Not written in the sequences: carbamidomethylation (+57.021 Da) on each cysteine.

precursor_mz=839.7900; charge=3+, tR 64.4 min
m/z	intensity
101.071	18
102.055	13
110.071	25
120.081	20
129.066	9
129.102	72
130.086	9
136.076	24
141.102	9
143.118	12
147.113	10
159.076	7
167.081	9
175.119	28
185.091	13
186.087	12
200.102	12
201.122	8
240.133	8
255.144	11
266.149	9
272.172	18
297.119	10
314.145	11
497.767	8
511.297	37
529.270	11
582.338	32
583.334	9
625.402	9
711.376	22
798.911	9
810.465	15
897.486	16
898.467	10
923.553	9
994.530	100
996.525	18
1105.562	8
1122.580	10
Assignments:
mz,ion
101.071,Q immonium
102.055,E immonium
129.066,int GA
159.076,int SA
167.081,int PS-H2O
175.119,y1
185.091,int PS
186.087,int QG
200.102,int AQ
201.122,int LS
240.133,int APA
255.144,y2-NH3
272.172,y2
314.145,int QGQ
497.767,y10++
511.297,y5
582.338,y6
625.402,b6
711.376,y7
897.486,y9
923.553,b9
994.530,y10
1105.562,y11-NH3
1122.580,y11
ID: KILAAQGQLSAQGGAQPSVEAPAAPR picked at isotope +1, probability 85%
Modified residues: none; Elemental formula: C108H182N34O35; Intensity explained: 61%; Bonds covered: 10 of 25; Source protein: Mitochondrial glutamate carrier 1 (SLC25A22, Q9H936); Protein positions: 142-167; Measured neutral mass: 2516.348 Da (M+1 peak)

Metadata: Source species: Homo sapiens. Conditions of this sample: material: peripheral blood mononuclear cells; treatment: untreated control; extract: cytoplasmic proteins; method: LC-MS/MS, Q Exactive. The protease here was trypsin. Peptide fragmentation: HCD.